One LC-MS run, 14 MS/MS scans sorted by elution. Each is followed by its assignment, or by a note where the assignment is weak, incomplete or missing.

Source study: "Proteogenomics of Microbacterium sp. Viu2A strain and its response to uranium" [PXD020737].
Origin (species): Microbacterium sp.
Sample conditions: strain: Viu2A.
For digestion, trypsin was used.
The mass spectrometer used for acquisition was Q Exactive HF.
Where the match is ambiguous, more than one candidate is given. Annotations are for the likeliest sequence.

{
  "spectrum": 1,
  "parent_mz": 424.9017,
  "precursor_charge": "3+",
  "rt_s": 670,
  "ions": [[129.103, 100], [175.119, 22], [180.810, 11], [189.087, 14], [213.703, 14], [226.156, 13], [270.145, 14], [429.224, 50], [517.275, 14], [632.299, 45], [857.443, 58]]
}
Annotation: 175.12: y1 +R; 517.28: y4 +NID; 632.30: y5 +D; 857.44: y7 +PK; 429.22: y7 2+; 189.09: internal-TS; 226.16: internal-PK
Top hit: KTSVPKDNIDR 0.90
Cleavages seen: 4 of 10
Order taken from the database: K1-V4, P5-K6, N8-D10

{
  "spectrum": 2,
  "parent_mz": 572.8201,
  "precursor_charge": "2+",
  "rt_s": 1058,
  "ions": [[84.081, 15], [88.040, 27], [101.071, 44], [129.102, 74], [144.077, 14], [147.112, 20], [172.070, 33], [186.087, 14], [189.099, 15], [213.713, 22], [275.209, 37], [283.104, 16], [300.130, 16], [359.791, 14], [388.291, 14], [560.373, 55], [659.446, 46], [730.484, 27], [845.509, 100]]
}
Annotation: 147.11: y1 +K; 275.21: y2 +K; 388.29: y3 +L; 560.37: y5 +AT; 659.45: y6 +V; 730.48: y7 +A; 845.51: y8 +D; 172.07: b2 +NG; 300.13: b3 +Q; 129.10: y1-H2O; 283.10: b3-NH3; 144.08: a2; 186.09: internal-GQ; 84.08: K-NH3 immonium; 88.04: D immonium; 101.07: Q immonium
Top hit: NGQDAVATLKK 0.99
Cleavages seen: 8 of 10
Protein match: 30S ribosomal protein S7 (rpsG, A0ACD4B4C4)
Order taken from the database: N1-G2, A7-T8

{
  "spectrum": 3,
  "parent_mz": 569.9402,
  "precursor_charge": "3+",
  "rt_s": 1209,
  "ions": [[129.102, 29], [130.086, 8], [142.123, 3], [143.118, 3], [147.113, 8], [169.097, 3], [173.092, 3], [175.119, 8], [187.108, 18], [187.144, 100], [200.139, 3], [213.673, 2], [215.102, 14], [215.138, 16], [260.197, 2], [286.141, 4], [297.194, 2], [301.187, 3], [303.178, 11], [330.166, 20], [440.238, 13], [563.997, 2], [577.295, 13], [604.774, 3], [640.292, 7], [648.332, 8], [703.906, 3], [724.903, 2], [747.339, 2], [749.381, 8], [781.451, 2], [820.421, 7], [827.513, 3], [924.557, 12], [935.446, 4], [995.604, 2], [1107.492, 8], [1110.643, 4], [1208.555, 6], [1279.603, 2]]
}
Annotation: 175.12: y1 +R; 303.18: y2 +Q; 440.24: y3 +H; 577.30: y4 +H; 648.33: y5 +A; 749.38: y6 +T; 820.42: y7 +A; 935.45: y8 +D; 1107.49: y10 +GD; 604.77: y11 2+ +T; 640.29: y12 2+ +A; 747.34: y14 2+ +DV; 215.14: b2 +TI; 330.17: b3 +D; 187.14: a2; 173.09: internal-AT; 187.11: internal-DV-CO; 215.10: internal-DV; 286.14: internal-DVA
Top hit: TIDVATGDDATAHHQR 0.99
Cleavages seen: 13 of 15
Protein match: Chorismate synthase (aroC, A0ACD4BB37)
Order taken from the database: T1-I2, G7-D8
Likely co-fragmented peptide: KATPAKDAPASRPGVLK (3+, m/z 569.67): 147.11: y1; 200.14: b2; 260.20: y2; 301.19: b3; 827.51: y8; 924.56: y9; 995.60: y10

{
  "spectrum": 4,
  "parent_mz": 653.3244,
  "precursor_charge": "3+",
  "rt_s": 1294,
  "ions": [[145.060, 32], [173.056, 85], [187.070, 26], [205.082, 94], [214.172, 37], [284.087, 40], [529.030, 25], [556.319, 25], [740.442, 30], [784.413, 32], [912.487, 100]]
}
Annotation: 205.08: y2 +DA; 556.32: b5; 740.44: b7 +LA; 912.49: b9 +GD; 784.41: b16 2+; 187.07: y2-H2O; 145.06: internal-GS; 173.06: internal-GD
Top hit: KRAEALAGDKPTNAGSEGDA 0.90
Cleavages seen: 5 of 19
Protein match: Protein translocase subunit SecD (secD, A0AAD4A056)
Order taken from the database: K1-A5, L6-A7, G8-D9, K10-S16, E17-G18, D19-A20

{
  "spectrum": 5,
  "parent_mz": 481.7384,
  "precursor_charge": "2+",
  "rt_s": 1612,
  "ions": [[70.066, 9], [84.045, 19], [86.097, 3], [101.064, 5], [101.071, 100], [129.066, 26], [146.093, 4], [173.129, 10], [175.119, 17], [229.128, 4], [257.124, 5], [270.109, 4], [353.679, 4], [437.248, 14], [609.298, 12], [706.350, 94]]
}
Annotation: 175.12: y1 +R; 437.25: y3 +YV; 609.30: y5 +GD; 706.35: y6 +P; 353.68: y6 2+; 129.07: b2 +GA; 257.12: b3 +Q; 101.07: a2; 229.13: a3; 270.11: internal-PGD; 70.07: P immonium; 84.05: Q-NH3 immonium
Top hit: GAQPGDYVR 0.99
Cleavages seen: 5 of 8
Order taken from the database: G1-A2, G5-D6, Y7-V8

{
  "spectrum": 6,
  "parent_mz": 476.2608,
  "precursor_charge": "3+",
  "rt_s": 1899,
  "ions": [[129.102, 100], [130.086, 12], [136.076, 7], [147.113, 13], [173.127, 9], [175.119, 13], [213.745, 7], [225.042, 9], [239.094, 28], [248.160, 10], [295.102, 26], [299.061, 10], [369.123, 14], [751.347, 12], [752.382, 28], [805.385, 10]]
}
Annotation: 175.12: y1 +R
Top hit: KVMLAGAM[Oxidation]IHSPR 0.40 / KVM[Oxidation]LAGAMIHSPR 0.20 / other 0.40
Same sequence; the site is what is uncertain.

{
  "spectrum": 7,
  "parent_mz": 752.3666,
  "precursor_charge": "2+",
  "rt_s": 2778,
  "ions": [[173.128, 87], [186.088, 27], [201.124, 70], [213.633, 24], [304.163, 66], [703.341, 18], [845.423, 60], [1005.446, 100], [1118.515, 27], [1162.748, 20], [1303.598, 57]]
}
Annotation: 304.16: y2 +ER; 703.34: y6; 845.42: y8 +AA; 1005.45: y9 +C[Carbamidomethyl]; 1118.52: y10 +I; 1303.60: y12 +GQ; 201.12: b2 +TV; 173.13: a2; 186.09: internal-GQ
Top hit: TVGQIC[Carbamidomethyl]AANGIDER 0.90
Cleavages seen: 6 of 13
Order taken from the database: T1-V2, G3-Q4, N9-D12, E13-R14

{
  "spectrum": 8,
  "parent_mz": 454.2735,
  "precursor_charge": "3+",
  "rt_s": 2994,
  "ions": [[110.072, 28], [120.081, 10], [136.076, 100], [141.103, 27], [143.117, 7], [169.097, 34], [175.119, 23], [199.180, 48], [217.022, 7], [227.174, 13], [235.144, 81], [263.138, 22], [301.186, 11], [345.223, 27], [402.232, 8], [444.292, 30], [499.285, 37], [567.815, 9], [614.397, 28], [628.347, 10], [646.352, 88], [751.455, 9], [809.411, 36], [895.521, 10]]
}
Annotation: 175.12: y1 +R; 345.22: y3 +VA; 444.29: y4 +V; 614.40: y6 +GI; 751.46: y7 +H; 895.52: y9 +SG; 567.82: y12 2+ +PAA; 227.17: b2 +LL; 199.18: a2; 110.07: H immonium
Top hit: LLPAASGHGIVVAR 0.99
Cleavages seen: 7 of 13
Order taken from the database: P3-A5, S6-G7, G9-I10, V12-A13

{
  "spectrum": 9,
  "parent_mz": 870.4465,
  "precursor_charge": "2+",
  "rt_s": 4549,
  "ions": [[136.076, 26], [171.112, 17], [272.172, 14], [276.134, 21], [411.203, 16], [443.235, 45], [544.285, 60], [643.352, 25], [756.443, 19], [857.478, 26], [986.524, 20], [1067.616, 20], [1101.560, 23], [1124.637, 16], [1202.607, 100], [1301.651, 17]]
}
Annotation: 443.24: y4; 544.29: y5 +T; 643.35: y6 +V; 756.44: y7 +L; 857.48: y8 +T; 1067.62: y10 +PI; 1124.64: y11 +G; 171.11: b2 +GI
Top hit: GIEGDGSGPITLVTPNGR 0.90
Cleavages seen: 8 of 17
Order taken from the database: G1-I2, E3-S7, P9-I10, P15-R18

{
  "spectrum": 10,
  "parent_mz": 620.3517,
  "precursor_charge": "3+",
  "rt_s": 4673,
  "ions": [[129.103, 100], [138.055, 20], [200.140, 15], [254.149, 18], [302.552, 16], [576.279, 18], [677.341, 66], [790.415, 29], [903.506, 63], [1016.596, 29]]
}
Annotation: 576.28: y4; 677.34: y5 +T; 790.42: y6 +I; 903.51: y7 +L; 1016.60: y8 +L; 200.14: b2 +AK
Top hit: AKESTGLGVLLITHYTR 0.90
Cleavages seen: 6 of 16
Protein match: Fe-S cluster assembly ATPase SufC (sufC, A0ACD4BAN6)
Order taken from the database: A1-K2, E3-V9, H14-R17

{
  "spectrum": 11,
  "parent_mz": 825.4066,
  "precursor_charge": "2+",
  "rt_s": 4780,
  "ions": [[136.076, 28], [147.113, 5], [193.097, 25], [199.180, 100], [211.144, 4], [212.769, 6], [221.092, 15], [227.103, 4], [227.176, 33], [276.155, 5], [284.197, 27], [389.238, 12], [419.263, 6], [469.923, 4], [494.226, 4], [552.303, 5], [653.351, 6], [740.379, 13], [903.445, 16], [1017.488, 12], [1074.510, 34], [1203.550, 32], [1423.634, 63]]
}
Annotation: 147.11: y1 +K; 276.16: y2 +E; 389.24: y3 +L; 552.30: y4 +Y; 653.35: y5 +T; 740.38: y6 +S; 903.45: y7 +Y; 1017.49: y8 +N; 1074.51: y9 +G; 1203.55: y10 +E; 1423.63: y12 +GY; 227.18: b2 +LI; 284.20: b3 +G; 199.18: a2; 193.10: internal-GY-CO; 221.09: internal-GY; 136.08: Y immonium
Top hit: LIGYEGNYSTYLEK 0.99
Cleavages seen: 12 of 13
Protein match: Energy-dependent translational throttle protein EttA (ettA, A0ACD4B1E5)
Order taken from the database: none

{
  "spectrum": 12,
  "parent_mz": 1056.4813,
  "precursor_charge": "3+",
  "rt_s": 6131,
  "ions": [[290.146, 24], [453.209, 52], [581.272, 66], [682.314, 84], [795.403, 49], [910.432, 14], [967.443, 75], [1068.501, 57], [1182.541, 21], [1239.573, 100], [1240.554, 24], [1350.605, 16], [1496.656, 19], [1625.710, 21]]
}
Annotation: 290.15: y2 +DR; 453.21: y3 +Y; 581.27: y5 +GA; 682.31: y6 +T; 795.40: y7 +I; 910.43: y8 +D; 967.44: y9 +G; 1068.50: y10 +T; 1182.54: y11 +N; 1239.57: y12 +G; 1496.66: y14 +EQ; 1625.71: y15 +E; 1350.61: y13-NH3
Top hit: VVSQSEYDSYLASLEEQGNTGDITGAYDR 0.90
Cleavages seen: 12 of 28
Protein match: Cytochrome c oxidase subunit II (coxB, A0ACD4B9L5)
Order taken from the database: V1-L14, E16-Q17, G25-A26, D28-R29

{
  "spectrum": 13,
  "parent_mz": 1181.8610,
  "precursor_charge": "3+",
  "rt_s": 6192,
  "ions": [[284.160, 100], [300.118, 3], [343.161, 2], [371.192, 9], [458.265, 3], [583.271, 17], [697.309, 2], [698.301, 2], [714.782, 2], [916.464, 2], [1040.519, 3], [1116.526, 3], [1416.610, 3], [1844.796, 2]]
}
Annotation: 284.16: y3 +PPA; 371.19: y4 +S; 583.27: y6 +PD; 698.30: y7 +D; 1040.52: y10 +KTL; 1416.61: b14; 697.31: b8-H2O; 300.12: internal-PDS; 343.16: internal-LGGD
Top hit: AALGGDETTEDQLDADNEAEEDTLKTLDPDSPPA 0.60 / other 0.40

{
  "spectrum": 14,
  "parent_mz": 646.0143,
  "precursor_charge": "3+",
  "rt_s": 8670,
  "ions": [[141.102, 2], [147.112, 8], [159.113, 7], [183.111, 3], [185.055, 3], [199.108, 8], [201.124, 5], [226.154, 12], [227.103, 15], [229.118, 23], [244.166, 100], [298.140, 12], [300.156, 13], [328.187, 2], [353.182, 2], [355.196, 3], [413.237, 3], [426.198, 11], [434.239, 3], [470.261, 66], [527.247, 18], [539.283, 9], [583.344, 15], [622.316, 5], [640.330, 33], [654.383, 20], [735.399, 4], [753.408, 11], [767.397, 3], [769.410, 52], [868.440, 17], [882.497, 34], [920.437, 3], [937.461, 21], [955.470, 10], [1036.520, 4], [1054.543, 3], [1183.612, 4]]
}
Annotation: 147.11: y1 +K; 244.17: y2 +P; 470.26: y4 +PE; 583.34: y5 +L; 654.38: y6 +A; 769.41: y7 +D; 882.50: y8 +L; 1183.61: y11 +DSV; 199.11: b2 +TP; 527.25: b5 +AEQ; 640.33: b6 +L; 753.41: b7 +L; 868.44: b8 +D; 955.47: b9 +S; 1054.54: b10 +V; 226.15: y2-H2O; 355.20: y3-H2O; 622.32: b6-H2O; 735.40: b7-H2O; 937.46: b9-H2O; 1036.52: b10-H2O; 201.12: internal-LD-CO; 227.10: internal-PE; 229.12: internal-LD; 298.14: internal-PAE; 300.16: internal-LDA; 328.19: internal-VLD; 413.24: internal-LDAL; 426.20: internal-PAEQ; 539.28: internal-PAEQL
Top hit: TPAEQLLDSVLDALPEPK 0.99
Cleavages seen: 13 of 17
Order taken from the database: T1-P2, A3-Q5, P15-E16